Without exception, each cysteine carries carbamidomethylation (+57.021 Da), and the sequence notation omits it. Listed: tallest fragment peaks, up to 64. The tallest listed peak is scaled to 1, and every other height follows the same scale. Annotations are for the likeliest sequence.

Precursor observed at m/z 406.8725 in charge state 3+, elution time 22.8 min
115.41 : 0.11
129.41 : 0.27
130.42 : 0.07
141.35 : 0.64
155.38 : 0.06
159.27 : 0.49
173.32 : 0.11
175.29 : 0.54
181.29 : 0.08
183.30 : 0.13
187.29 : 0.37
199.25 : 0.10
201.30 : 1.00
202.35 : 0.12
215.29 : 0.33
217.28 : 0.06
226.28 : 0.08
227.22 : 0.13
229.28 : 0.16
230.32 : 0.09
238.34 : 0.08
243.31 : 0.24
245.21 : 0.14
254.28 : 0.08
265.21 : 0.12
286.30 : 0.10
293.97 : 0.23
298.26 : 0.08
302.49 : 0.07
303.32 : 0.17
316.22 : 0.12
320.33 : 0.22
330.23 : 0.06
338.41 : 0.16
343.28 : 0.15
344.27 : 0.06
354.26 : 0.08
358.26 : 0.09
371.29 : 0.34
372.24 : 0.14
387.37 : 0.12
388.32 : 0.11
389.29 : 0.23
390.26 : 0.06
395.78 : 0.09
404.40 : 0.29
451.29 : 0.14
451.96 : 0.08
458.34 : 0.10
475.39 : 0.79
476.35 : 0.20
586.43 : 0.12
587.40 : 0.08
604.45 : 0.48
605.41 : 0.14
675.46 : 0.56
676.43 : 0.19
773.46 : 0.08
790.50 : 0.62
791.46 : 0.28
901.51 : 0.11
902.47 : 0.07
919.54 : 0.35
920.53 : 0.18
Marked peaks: y1 +R 175.29 | y2 +K 303.32 | y3 +T 404.40 | y4 +A 475.39 | y4(2+) 238.34 | y5 +E 604.45 | y6 +A 675.46 | y6(2+) 338.41 | y7 +D 790.50 | y7(2+) 395.78 | y8 +E 919.54 | b2 +AD 187.29 | b4(2+) +LE 215.29 | y2-NH3 286.30 | y4-NH3 458.34 | y5-H2O 586.43 | y7-NH3 773.46 | y8-H2O 901.51 | a2 159.27 | y4 13C 476.35 | y5 13C 605.41 | y6 13C 676.43 | y7 13C 791.46 | y8 13C 920.53
Putative peptide: ADLEDAEATKR
Certainty: firm
Competing matches: none found
PTMs: none
Elemental formula: C49H83N15O21
Monoisotopic mass: 1217.5888 Da
Protein match: 73 kDa paraflagellar rod protein (PFRC, Q26789)
Protein positions: 290-300
Precursor neutral mass: 1217.596 Da
Order taken from the database: A1-D2

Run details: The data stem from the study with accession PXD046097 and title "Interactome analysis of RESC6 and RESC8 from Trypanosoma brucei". Material from Trypanosoma brucei was analysed. Conditions of this sample: strain: procyclic form 29-13; material: mitochondrial extract; extract: streptavidin pulldown of biotinylated proteins; genotype: RESC8-TurboID, RESC14 RNAi. Protein digestion was performed with trypsin. Precursors were fragmented using HCD; instrument: Orbitrap Fusion Lumos. Fragment m/z values are accurate only to about 0.5.